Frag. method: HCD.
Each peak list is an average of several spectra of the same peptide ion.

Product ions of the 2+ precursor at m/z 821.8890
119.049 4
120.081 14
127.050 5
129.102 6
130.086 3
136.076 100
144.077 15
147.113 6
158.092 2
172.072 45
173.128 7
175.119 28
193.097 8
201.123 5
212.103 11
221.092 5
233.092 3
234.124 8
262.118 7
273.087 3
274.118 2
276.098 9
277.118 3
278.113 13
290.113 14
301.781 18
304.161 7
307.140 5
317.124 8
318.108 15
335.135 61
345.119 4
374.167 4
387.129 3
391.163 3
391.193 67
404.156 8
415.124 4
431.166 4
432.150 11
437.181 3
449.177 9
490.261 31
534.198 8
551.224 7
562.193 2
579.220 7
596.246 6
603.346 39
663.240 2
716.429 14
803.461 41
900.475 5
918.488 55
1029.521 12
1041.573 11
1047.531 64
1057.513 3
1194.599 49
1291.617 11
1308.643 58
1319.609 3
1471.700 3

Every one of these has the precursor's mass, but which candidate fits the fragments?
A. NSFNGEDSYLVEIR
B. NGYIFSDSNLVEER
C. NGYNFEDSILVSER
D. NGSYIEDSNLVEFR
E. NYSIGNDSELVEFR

Option C, NGYNFEDSILVSER. Matched b and y ions: 1 for A, 6 for B, 16 for C, 4 for D and 2 for E.

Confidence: 99%
Assignments:
ion	m/z
Imm-F	120.08
Imm-Y	136.08
a2	144.08
y1-NH3	158.09
b2	172.07
int. SI-CO	173.13
y1	175.12
int. GY-CO	193.10
int. SI	201.12
int. GY	221.09
int. NF-CO	234.12
int. NF	262.12
int. FE	277.12
int. YN	278.11
y2	304.16
a3	307.14
b3-H2O	317.12
b3-NH3	318.11
b3	335.14
y3-NH3	374.17
int. NFE	391.16
y3	391.19
b4-H2O	431.17
b4-NH3	432.15
b4	449.18
y4	490.26
b5-NH3	579.22
b5	596.25
y5	603.35
y6	716.43
y7	803.46
y8-H2O	900.48
y8	918.49
y9-H2O	1029.52
y9	1047.53
y10	1194.60
y11-NH3	1291.62
y11	1308.64
y12	1471.70